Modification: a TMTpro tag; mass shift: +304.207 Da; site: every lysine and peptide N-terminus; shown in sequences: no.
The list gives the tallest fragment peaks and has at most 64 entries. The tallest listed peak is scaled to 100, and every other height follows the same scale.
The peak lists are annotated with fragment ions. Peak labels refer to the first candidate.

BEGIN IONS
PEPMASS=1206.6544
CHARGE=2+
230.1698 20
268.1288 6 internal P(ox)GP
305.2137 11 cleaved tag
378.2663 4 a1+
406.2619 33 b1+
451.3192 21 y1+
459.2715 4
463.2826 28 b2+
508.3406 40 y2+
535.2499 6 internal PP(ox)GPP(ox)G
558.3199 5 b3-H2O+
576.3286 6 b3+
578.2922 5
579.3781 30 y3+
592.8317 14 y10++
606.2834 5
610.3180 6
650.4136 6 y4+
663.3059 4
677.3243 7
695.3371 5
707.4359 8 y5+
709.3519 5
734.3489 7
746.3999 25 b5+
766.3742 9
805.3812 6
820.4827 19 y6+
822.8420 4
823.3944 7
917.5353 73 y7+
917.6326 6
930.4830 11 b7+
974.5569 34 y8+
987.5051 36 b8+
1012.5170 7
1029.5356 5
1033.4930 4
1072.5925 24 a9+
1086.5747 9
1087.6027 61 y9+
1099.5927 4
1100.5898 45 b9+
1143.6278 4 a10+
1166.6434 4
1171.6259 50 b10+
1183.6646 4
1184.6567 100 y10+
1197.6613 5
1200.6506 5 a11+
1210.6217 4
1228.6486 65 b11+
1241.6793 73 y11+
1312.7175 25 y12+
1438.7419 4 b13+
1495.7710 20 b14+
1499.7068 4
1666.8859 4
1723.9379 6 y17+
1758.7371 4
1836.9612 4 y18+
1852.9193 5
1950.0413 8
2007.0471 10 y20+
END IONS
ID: TGP(ox)P(ox)GPSGIAGPP(ox)GPP(ox)GAAGK 0.90
Modifications: oxidation on P3, oxidation on P4, oxidation on P13 and oxidation on P16; Theoretical neutral mass: 2411.2942 Da; Mass error: +0.0 ppm; Matched intensity: 84%; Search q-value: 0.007; Organism: Mus musculus; Order not shown by the fragments: P6-S7

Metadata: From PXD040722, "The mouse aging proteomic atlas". Sample source (organism): Mus musculus. Recorded for this sample: strain: C57BL/6J; genotype: wild type; mixed in run: ages 6, 15, 24 and 30 months. The digest was prepared with trypsin. Instrument: Orbitrap Fusion Lumos.